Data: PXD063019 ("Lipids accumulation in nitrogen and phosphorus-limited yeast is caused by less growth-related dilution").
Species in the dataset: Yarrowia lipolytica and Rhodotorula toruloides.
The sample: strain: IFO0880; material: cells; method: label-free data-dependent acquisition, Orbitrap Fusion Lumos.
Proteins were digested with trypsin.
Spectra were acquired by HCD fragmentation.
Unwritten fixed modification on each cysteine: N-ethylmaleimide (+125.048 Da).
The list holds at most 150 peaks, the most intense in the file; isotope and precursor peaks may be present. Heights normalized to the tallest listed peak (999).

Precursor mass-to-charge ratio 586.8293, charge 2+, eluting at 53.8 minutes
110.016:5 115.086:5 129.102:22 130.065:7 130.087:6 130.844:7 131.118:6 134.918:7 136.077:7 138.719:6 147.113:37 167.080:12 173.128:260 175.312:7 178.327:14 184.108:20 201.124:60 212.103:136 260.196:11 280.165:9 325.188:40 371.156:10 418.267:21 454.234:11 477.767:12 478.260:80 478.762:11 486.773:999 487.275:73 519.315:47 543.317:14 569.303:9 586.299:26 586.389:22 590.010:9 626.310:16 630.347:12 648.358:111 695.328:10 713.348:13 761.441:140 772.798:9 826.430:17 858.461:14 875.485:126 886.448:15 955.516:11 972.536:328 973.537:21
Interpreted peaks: [(147.113, "y1 +K"), (260.196, "y2 +L"), (418.267, "y4 +SA"), (519.315, "y5 +T"), (648.358, "y6 +E"), (761.441, "y7 +I"), (875.485, "y8 +N"), (972.536, "y9 +P"), (486.773, "y9^2"), (543.317, "y10^2 +L"), (201.124, "b2 +SL"), (129.102, "y1-H2O"), (130.087, "y1-NH3"), (630.347, "y6-H2O"), (858.461, "y8-NH3"), (955.516, "y9-NH3"), (477.767, "y9-H2O^2"), (478.260, "y9-NH3^2"), (280.165, "b3-H2O"), (173.128, "a2"), (184.108, "int(PN-CO)"), (212.103, "int(PN)"), (325.188, "int(LPN)"), (478.762, "y9-NH3^2 M+1"), (487.275, "y9^2 M+1"), (973.537, "y9 M+1")]
Peptide call: SLPNIETSALK
Confidence in the match: 99%
Elemental formula: C51H89N13O18
Theoretical neutral mass: 1171.6449 Da
Share of listed intensity explained: 91%
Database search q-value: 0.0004
Neutral mass: 1171.644 Da